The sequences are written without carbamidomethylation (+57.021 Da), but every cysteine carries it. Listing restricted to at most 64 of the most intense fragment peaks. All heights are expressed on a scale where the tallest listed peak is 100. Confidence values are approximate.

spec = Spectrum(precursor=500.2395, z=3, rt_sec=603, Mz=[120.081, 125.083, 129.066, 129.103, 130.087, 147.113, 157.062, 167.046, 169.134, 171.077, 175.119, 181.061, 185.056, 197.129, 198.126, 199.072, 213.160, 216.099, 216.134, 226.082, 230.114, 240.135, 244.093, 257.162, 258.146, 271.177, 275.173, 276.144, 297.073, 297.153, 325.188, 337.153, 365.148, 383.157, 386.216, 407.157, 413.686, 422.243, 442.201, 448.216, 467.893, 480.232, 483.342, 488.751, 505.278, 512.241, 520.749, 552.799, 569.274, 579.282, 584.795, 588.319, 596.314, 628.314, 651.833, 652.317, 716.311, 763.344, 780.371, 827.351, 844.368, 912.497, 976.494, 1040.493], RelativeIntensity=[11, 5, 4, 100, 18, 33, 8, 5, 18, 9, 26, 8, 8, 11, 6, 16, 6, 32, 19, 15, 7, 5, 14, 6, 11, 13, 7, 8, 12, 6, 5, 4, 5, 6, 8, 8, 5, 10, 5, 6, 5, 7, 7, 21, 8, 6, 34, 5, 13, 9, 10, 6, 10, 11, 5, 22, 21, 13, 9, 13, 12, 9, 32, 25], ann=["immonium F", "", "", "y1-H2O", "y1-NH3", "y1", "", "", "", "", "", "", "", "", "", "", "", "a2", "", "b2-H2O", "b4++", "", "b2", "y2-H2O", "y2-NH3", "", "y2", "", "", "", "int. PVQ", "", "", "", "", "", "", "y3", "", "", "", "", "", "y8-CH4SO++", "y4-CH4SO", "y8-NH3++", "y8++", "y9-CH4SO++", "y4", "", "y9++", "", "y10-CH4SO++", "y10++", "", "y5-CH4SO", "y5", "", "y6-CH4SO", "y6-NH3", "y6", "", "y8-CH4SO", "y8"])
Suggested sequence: NESKPVQM[Oxidation]M[Oxidation]FQK
Confidence: high, 99%
Theoretical neutral mass: 1497.6956 Da
Error: +0.7 ppm
Bonds covered: 9 of 11
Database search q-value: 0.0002
Residues whose order the peaks leave open: N1-E2, P5-V6

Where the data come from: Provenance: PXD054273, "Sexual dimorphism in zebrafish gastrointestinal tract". organism=Danio rerio. Sample conditions: material: gastrointestinal tract. Proteolysis was carried out with trypsin. The spectra come from Q Exactive HF, and fragmentation was by HCD.